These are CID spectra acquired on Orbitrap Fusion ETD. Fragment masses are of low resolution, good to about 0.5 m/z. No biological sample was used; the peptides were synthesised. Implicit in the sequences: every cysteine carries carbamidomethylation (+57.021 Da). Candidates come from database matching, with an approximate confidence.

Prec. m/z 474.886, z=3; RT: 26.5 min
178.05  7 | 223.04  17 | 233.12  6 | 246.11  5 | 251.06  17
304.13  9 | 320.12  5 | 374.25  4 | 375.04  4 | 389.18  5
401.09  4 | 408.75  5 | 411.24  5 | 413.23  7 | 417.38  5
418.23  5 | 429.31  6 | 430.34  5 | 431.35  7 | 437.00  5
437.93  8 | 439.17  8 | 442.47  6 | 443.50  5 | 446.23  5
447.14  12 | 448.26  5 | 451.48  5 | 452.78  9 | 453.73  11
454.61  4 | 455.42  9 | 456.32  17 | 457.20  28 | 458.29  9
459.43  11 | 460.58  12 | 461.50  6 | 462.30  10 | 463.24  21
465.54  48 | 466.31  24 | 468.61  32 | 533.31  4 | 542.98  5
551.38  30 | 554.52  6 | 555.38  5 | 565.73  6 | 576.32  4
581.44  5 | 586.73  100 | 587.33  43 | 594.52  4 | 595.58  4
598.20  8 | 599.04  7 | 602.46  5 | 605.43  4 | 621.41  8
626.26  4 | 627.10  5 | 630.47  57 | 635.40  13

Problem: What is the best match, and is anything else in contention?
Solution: YSAYLNIHM[Oxidation]GTH
Confidence in the match: very high, 99%

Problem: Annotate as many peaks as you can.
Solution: a2 223.04, b2 251.06, b3-H2O 304.13, a4 457.20, y9 2+ 551.38, y10 2+ 586.73, y11 2+ 630.47

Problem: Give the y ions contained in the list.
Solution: y9, y10 and y11.

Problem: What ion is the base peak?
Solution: At m/z 586.73: y10 2+, corresponding to the last 10 residues (AYLNIHMGTH), charge 2+.

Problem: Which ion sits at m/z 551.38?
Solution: m/z 551.38 is y9 2+: the last 9 residues (YLNIHMGTH), charge 2+.